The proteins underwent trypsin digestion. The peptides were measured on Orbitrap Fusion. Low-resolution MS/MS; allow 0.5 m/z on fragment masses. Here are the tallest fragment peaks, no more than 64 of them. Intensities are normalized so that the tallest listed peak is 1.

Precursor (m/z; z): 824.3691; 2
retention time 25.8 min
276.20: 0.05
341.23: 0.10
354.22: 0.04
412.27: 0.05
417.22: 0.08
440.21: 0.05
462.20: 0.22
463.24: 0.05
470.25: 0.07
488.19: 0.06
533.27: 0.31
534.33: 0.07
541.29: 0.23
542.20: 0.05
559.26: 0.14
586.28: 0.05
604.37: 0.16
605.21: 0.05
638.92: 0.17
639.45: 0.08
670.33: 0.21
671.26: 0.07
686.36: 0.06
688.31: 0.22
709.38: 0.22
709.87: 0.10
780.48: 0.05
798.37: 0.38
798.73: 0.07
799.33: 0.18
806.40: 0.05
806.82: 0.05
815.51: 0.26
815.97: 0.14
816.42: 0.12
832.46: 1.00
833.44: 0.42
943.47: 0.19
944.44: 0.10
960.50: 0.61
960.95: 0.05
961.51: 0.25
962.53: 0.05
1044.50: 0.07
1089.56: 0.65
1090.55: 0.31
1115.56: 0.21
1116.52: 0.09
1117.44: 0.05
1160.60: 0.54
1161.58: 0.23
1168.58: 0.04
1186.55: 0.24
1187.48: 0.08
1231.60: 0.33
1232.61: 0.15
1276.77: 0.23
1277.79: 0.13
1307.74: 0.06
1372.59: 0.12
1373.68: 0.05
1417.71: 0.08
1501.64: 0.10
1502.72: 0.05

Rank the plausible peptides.
TEGEAAEQPMAAWEK - 99%

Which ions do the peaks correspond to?
| m/z | ion |
|---|---|
| 276.20 | y2 |
| 417.22 | b4 |
| 462.20 | y3 |
| 463.24 | y3 isotope |
| 470.25 | b5-H2O |
| 488.19 | b5 |
| 533.27 | y4 |
| 534.33 | y4 isotope |
| 541.29 | b6-H2O |
| 559.26 | b6 |
| 586.28 | y5-H2O |
| 604.37 | y5 |
| 605.21 | y5 isotope |
| 670.33 | b7-H2O |
| 671.26 | b7-H2O isotope |
| 688.31 | b7 |
| 709.38 | y13++ |
| 798.37 | b8-H2O |
| 815.51 | p-H2O++ |
| 832.46 | y7 |
| 833.44 | y7 isotope |
| 943.47 | y8-NH3 |
| 944.44 | y8-NH3 isotope |
| 960.50 | y8 |
| 1044.50 | b10 |
| 1089.56 | y9 |
| 1090.55 | y9 isotope |
| 1115.56 | b11 |
| 1116.52 | b11 isotope |
| 1160.60 | y10 |
| 1161.58 | y10 isotope |
| 1168.58 | b12-H2O |
| 1186.55 | b12 |
| 1187.48 | b12 isotope |
| 1231.60 | y11 |
| 1232.61 | y11 isotope |
| 1372.59 | b13 |
| 1373.68 | b13 isotope |
| 1417.71 | y13 |
| 1501.64 | b14 |
| 1502.72 | b14 isotope |

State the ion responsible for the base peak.
Assignment for m/z 832.46: y7, i.e. the last 7 residues (PMAAWEK), charge 1+.

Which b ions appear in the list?
b4, b5, b6, b7, b10, b11, b12, b13 and b14.